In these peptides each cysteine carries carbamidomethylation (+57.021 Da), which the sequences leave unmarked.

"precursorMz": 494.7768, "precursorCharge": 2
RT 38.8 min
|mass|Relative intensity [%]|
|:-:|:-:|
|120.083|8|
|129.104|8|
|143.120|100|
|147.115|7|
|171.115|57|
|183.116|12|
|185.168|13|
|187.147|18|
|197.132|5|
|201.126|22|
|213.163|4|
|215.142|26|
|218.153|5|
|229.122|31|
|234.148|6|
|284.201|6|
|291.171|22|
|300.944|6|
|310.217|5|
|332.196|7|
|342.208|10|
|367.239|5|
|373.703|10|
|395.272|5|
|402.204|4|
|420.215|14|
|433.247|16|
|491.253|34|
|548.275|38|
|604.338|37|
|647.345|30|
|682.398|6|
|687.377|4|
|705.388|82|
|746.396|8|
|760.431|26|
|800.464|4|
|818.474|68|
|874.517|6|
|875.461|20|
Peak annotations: [(129.10, "y1-H2O"), (147.12, "y1"), (201.13, "a2"), (218.15, "y2"), (229.12, "b2"), (332.20, "y3"), (342.21, "b3"), (433.25, "y4"), (548.28, "y5"), (647.35, "y6"), (760.43, "y7"), (875.46, "y8")]
Ranked matches:
#1 LDLVDTNAK	99%
Mods: none | Theoretical neutral mass: 987.5237 Da | Mass error: +15.5 ppm | Explained intensity: 28% | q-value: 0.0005 | Source protein: L-lactate dehydrogenase (lctE, A0A1D2KFU4) | Organism: Brochothrix thermosphacta | Residues the ladder does not order: none
Probably mixed in: AVITLAEGSK (2+, m/z 494.79): b2 171.12, y2 234.15, b3 284.20, y3 291.17, y4 420.22, y5 491.25, y6 604.34, y7 705.39, y8 818.47

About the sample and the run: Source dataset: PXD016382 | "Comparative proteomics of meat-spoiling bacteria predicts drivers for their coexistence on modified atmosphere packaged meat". Conditions of this sample: material: bacterial cells; medium: meat simulation medium; time: exponential growth phase. Protease for the digest: trypsin. The instrument in this experiment was Q Exactive HF-X; ions were fragmented by HCD.